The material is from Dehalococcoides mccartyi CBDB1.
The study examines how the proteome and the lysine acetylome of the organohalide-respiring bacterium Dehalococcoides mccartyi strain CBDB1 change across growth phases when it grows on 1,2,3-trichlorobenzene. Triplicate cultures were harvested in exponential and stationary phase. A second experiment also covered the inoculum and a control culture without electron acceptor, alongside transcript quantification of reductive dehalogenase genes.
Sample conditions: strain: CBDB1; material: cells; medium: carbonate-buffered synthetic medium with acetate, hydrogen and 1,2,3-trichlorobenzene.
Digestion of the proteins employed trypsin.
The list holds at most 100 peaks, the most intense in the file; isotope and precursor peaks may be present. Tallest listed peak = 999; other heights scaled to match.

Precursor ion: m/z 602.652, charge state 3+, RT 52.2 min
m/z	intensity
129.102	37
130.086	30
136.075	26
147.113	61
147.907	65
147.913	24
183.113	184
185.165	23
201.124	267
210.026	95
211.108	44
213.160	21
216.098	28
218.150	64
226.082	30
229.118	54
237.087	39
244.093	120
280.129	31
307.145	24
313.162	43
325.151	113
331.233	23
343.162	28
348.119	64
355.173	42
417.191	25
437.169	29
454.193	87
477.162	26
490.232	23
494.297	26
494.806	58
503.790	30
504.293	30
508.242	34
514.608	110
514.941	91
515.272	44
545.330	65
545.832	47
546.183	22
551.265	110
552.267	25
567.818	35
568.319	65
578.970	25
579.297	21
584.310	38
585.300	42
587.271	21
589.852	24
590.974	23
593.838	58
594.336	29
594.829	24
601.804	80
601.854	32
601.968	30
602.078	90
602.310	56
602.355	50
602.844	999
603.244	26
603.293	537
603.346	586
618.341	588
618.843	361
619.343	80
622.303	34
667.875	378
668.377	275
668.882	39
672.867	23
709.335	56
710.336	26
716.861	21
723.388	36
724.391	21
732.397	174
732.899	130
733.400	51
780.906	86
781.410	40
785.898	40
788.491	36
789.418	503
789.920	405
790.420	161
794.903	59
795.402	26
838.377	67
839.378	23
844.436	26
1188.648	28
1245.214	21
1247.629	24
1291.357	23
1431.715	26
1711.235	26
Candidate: EVNEVTQNRLEYLAK (prob. 99%)
Molecular formula: C78H128N22O27 | Calculated mass: 1804.9319 Da | Share of listed intensity explained: 49% | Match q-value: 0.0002 | From protein: Conserved domain protein (cbdbA1024, A0A916KMN4) | Protein's organism: Dehalococcoides mccartyi | Measured neutral mass: 1804.934 Da | Residues the ladder does not order: E1-V2, N8-E11
Assigned peaks: 129.10 y1-H2O; 130.09 y1-NH3; 136.08 Imm-Y; 147.11 y1; 201.12 a2; 211.11 b2-H2O; 216.10 int. NE-CO; 218.15 y2; 226.08 int. NE-H2O; 229.12 b2; 244.09 int. NE; 325.15 b3-H2O; 331.23 y3; 343.16 b3; 454.19 b4-H2O; 494.30 y4; 503.79 y8++; 504.29 y8++ isotope; 567.82 y9++; 618.34 y10++; 618.84 y10++ isotope; 619.34 y10++ 2nd isotope; 667.88 y11++; 668.38 y11++ isotope; 668.88 y11++ 2nd isotope; 723.39 y12-H2O++; 732.40 y12++; 732.90 y12++ isotope; 733.40 y12++ 2nd isotope; 780.91 y13-NH3++; 781.41 y13-NH3++ isotope; 785.90 b13-H2O++; 789.42 y13++; 789.92 y13++ isotope; 790.42 y13++ 2nd isotope; 794.90 b13++; 795.40 b13++ isotope